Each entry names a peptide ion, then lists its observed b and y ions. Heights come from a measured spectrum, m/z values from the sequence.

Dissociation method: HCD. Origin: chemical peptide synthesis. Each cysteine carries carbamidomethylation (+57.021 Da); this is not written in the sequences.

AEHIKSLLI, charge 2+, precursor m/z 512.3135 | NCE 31
132.102/74 <y1>
201.087/15 <b2>
245.186/53 <y2>
338.146/100 <b3>
390.224/26 <b7(2+)>
412.274/92 <y7(2+)>
446.766/38 <b8(2+)>
451.230/57 <b4>
476.795/13 <y8(2+)>
573.397/30 <y5>
666.357/25 <b6>
686.481/23 <y6>
779.441/51 <b7>
823.540/23 <y7>
892.525/40 <b8>

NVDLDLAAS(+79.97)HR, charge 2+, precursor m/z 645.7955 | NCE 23
175.119/9 <y1>
214.119/68 <b2>
312.178/15 <y2>
329.146/54 <b3>
442.230/23 <b4>
479.176/18 <y3>
481.726/11 <y8(2+)>
539.240/66 <y9(2+)>
550.213/22 <y4>
557.257/40 <b5>
588.774/21 <y10(2+)>
621.250/49 <y5>
670.341/26 <b6>
734.335/36 <y6>
741.378/17 <b7>
812.415/8 <b8>
849.361/59 <y7>
962.445/32 <y8>
1077.472/100 <y9>

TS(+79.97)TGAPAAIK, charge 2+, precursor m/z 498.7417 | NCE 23
147.113/19 <y1>
260.197/7 <y2>
269.053/31 <b2>
331.234/5 <y3>
364.719/9 <y8(2+)>
499.324/100 <y5>
570.361/13 <y6>
627.382/80 <y7>
728.430/49 <y8>
737.287/6 <b8>
895.428/5 <y9>

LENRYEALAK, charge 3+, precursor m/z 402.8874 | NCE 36
147.113/100 <y1>
218.150/79 <y2>
243.134/9 <b2>
331.234/11 <y3>
402.271/12 <y4>
482.764/15 <y8(2+)>
513.278/8 <b4>
531.314/3 <y5>
547.285/12 <y9(2+)>
694.377/3 <y6>
805.384/14 <b6>
876.421/58 <b7>